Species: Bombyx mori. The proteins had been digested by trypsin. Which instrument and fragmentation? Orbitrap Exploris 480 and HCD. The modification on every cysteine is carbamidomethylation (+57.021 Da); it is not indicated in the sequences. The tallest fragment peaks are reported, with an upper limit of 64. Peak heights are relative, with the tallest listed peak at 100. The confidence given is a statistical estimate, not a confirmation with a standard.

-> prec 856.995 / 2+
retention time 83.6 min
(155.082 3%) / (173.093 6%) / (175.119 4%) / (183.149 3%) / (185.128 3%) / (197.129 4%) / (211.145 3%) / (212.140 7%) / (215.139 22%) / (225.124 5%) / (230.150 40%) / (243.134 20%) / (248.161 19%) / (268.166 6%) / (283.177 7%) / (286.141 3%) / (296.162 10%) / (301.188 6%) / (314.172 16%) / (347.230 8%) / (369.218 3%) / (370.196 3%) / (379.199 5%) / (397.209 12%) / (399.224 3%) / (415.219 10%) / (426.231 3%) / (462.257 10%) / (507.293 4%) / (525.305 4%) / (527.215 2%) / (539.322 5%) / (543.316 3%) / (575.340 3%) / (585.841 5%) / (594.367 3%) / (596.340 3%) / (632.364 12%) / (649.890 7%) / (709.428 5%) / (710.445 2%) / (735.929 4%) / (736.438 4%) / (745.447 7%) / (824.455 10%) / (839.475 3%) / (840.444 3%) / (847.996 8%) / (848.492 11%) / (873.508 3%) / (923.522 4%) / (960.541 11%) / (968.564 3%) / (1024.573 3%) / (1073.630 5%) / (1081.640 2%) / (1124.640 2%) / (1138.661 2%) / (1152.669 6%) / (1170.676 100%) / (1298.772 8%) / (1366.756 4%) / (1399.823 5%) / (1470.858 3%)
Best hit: ELATKPLSQLGIDVTK - 99%
Modified residues: none
Formula: C76H133N19O25
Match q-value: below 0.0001
Protein's organism: Bombyx mori
Precursor neutral mass: 1711.975 Da
Stretches of unproven order: E1-L2, T15-K16
Ions assigned: {"AT-H2O internal": 155.08, "AT internal": 173.09, "PL-CO internal": 183.15, "LA internal": 185.13, "PL internal": 211.15, "a2": 215.14, "b2-H2O": 225.12, "y2-H2O": 230.15, "b2": 243.13, "y2": 248.16, "ATK-H2O internal": 283.18, "GID internal": 286.14, "b3-H2O": 296.16, "ATK internal": 301.19, "b3": 314.17, "y3": 347.23, "b4-H2O": 397.21, "LGID internal": 399.22, "b4": 415.22, "y4": 462.26, "b5-H2O": 525.31, "PLSQL internal": 539.32, "b5": 543.32, "y5": 575.34, "y11++": 585.84, "PLSQLG internal": 596.34, "y6": 632.36, "y12++": 649.89, "y14++": 735.93, "y7": 745.45, "precursor-H2O++": 848.00, "precursor-H2O++ isotope": 848.49, "y8": 873.51, "y9": 960.54, "y10": 1073.63, "b11": 1138.66, "y11-H2O": 1152.67, "y11": 1170.68, "y12": 1298.77, "b13": 1366.76, "y13": 1399.82, "y14": 1470.86}